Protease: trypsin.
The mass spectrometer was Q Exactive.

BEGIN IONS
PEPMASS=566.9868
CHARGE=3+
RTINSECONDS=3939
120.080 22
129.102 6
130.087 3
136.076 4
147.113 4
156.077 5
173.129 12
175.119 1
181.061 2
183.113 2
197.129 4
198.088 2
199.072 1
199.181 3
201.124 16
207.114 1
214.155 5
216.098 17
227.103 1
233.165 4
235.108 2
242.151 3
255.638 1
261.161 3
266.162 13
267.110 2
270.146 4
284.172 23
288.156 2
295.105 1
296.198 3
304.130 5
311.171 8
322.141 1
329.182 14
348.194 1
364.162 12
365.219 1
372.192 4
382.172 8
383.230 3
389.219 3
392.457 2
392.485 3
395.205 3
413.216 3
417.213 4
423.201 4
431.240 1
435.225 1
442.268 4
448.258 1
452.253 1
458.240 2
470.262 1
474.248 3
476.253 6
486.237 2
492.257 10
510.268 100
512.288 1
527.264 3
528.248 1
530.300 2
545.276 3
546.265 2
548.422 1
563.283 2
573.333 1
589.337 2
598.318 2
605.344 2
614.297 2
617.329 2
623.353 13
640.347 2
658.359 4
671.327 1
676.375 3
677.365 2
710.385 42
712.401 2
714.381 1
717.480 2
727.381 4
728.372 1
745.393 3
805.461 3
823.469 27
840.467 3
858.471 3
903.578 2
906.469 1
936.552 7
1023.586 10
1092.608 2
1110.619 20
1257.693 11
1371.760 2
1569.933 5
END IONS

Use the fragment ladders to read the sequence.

The precursor sits at m/z 566.9868 with charge 3+, so the neutral mass is 1697.939 Da.

y series read C-terminus first; origin at water plus a proton (19.018):
y1 147.113: +128.095 = K
y2 284.172: +137.059 = H
y3 413.216: +129.044 = E
y4 510.268: +97.052 = P
y5 623.353: +113.085 = L/I
y6 710.385: +87.032 = S
y7 823.469: +113.084 = L/I
y8 936.552: +113.083 = L/I
y9 1023.586: +87.034 = S
y10 1110.619: +87.033 = S
y11 1257.693: +147.074 = F
Last y -> MH+ (whole peptide): 441.25 = an unresolved gap

The b ladder begins at 1.007 (a proton) and is read from the N-terminus:
b2 201.124: +200.117 = possibly L/I + S, or T + V
b3 329.182: +128.058 = Q
b4 442.268: +113.086 = L/I
b5 589.337: +147.069 = F
b6 676.375: +87.038 = S

Combined: [200.117]QLFSSLLSLPEHK. These steps give only the mass of each gap. Mass does not tell L from I, so L stands for either.

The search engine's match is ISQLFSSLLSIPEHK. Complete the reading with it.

The gap of 200.117 is IS, calculated 200.116.
Calculated mass 1697.935 Da; observed 1697.939 Da.

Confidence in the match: high
Marked peaks: 147.113 y(1), 284.172 y(2), 413.216 y(3), 207.114 y(3)^2+, 510.268 y(4), 255.638 y(4)^2+, 623.353 y(5), 710.385 y(6), 823.469 y(7), 936.552 y(8), 1023.586 y(9), 1110.619 y(10), 1257.693 y(11), 201.124 b(2), 329.182 b(3), 442.268 b(4), 589.337 b(5), 676.375 b(6), 129.102 y(1)-18, 130.087 y(1)-17, 266.162 y(2)-18, 395.205 y(3)-18, 492.257 y(4)-18, 605.344 y(5)-18, 805.461 y(7)-18, 1092.608 y(10)-18, 183.113 b(2)-18, 311.171 b(3)-18, 658.359 b(6)-18, 745.393 b(7)-18, 858.471 b(8)-18, 173.129 a(2), 198.088 int. SQ-18, 214.155 int. QL-28, 216.098 int. SQ, 227.103 int. PE, 233.165 int. LF-28, 235.108 int. FS, 242.151 int. QL, 261.161 int. LF, 267.110 int. EH, 270.146 int. SSL-18, 288.156 int. SSL, 304.130 int. FSS-18, 322.141 int. FSS, 348.194 int. LFS, 364.162 int. PEH, 389.219 int. QLF, 435.225 int. LFSS, 476.253 int. SQLF, 120.080 imm F